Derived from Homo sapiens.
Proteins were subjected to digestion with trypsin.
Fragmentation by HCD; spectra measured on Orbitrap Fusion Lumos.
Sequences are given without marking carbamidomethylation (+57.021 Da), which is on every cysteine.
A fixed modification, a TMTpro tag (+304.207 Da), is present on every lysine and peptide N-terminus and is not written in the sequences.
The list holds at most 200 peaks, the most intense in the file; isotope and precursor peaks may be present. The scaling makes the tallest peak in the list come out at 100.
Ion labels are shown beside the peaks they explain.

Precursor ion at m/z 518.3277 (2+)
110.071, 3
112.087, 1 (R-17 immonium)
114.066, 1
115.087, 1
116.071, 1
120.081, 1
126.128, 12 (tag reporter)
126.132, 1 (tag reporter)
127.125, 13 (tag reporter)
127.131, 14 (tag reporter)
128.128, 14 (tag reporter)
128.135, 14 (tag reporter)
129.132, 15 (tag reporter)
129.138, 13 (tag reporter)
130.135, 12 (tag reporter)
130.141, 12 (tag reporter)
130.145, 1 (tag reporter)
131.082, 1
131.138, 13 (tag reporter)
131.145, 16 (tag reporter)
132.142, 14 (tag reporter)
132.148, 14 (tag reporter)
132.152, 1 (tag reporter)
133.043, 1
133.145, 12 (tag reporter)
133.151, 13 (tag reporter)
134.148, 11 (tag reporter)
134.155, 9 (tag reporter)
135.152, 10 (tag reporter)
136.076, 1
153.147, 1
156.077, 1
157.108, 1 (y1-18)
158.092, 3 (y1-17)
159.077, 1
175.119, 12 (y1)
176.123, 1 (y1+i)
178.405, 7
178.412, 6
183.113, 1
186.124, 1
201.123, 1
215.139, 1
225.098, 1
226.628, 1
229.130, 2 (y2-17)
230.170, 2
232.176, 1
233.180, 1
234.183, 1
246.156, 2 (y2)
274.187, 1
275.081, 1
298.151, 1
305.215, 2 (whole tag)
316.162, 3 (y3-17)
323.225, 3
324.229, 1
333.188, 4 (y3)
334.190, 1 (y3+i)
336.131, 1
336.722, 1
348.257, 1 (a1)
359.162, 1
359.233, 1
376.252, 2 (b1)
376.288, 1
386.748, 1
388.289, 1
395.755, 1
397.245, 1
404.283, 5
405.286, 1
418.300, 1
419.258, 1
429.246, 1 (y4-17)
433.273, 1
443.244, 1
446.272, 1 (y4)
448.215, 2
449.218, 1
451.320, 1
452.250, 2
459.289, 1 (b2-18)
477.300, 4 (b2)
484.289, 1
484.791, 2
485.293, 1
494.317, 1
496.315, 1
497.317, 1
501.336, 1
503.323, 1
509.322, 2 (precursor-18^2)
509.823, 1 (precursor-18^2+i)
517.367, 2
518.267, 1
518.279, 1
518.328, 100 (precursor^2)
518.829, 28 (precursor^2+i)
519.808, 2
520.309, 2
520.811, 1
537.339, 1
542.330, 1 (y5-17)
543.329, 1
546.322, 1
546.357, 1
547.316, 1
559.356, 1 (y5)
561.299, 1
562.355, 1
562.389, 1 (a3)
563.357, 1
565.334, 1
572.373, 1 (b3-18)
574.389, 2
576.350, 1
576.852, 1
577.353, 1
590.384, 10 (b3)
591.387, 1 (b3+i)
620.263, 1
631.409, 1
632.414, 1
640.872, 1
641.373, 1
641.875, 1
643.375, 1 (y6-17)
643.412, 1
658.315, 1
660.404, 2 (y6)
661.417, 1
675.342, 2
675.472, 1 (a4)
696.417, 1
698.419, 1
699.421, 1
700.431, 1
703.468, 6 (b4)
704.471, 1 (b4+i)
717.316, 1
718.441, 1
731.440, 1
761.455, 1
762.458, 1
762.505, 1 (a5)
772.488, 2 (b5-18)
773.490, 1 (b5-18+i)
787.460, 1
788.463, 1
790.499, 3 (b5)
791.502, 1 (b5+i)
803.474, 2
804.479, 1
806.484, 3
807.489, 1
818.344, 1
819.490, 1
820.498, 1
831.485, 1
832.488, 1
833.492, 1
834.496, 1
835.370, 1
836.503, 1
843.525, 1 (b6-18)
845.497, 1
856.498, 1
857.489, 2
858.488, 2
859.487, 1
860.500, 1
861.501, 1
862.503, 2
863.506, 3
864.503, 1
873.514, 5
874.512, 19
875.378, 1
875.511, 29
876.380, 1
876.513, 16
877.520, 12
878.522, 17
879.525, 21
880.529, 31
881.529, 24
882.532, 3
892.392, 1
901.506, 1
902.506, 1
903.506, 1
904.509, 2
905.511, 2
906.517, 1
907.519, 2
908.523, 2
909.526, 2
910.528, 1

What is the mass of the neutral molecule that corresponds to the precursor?
The m/z less the proton mass (1.00728), all multiplied by 2, is 1034.641 Da.

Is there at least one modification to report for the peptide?
Negative.

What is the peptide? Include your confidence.
ATLLSAR (confidence 99%)

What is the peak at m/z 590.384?
The peak at m/z 590.384 comes from b3, that is, the first 3 residues (ATL), charge 1+.

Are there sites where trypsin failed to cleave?
Zero missed sites.

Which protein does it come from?
E3 ubiquitin-protein ligase UBR5 (UBR5, O95071), residues 1901 to 1907.

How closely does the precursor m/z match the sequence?
Taking 518.3277 as the calculated m/z, the error equals 0.0 ppm.